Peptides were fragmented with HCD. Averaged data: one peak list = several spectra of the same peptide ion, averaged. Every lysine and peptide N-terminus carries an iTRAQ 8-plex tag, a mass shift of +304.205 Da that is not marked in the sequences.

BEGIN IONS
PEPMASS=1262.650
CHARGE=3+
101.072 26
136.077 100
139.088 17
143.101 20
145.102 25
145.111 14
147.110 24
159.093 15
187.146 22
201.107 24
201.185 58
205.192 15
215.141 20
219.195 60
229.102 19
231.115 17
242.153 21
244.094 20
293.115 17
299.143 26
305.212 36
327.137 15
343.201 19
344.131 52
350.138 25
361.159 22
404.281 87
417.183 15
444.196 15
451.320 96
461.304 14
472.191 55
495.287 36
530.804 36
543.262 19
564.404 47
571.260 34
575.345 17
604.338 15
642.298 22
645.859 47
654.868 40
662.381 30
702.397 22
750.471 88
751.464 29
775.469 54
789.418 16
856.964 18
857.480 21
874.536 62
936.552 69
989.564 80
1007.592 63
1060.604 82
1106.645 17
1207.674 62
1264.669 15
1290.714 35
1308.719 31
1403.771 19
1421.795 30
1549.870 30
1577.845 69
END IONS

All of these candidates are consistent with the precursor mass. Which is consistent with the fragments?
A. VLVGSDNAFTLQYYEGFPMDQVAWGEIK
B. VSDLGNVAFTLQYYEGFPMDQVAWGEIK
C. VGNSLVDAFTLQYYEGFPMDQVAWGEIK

Answer: C
Totals of matched b and y ions: 15 for A, 15 for B and 20 for C.

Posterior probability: 99%
Identified fragments:
- 101.072: immonium Q
- 136.077: immonium Y
- 159.093: immonium W
- 187.146: int. TL-CO
- 201.107: int. PM-CO
- 215.141: int. TL
- 229.102: int. PM
- 242.153: int. LQ
- 244.094: int. DQ
- 293.115: int. YE
- 299.143: int. YY-CO
- 305.212: tag ion
- 327.137: int. YY
- 343.201: int. TLQ
- 344.131: int. PMD
- 350.138: int. YEG
- 404.281: b1
- 444.196: int. AWGE
- 451.320: y1
- 461.304: b2
- 472.191: int. PMDQ
- 495.287: y6-H2O^2
- 564.404: y2
- 571.260: int. PMDQV
- 575.345: b3
- 642.298: int. PMDQVA
- 662.381: b4
- 750.471: y4
- 751.464: y4 M+1
- 775.469: b5
- 789.418: y11^2
- 874.536: b6
- 936.552: y5
- 989.564: b7
- 1007.592: y6
- 1060.604: b8
- 1106.645: y7
- 1207.674: b9
- 1290.714: b10-H2O
- 1308.719: b10
- 1403.771: b11-H2O
- 1421.795: b11
- 1549.870: b12
- 1577.845: y11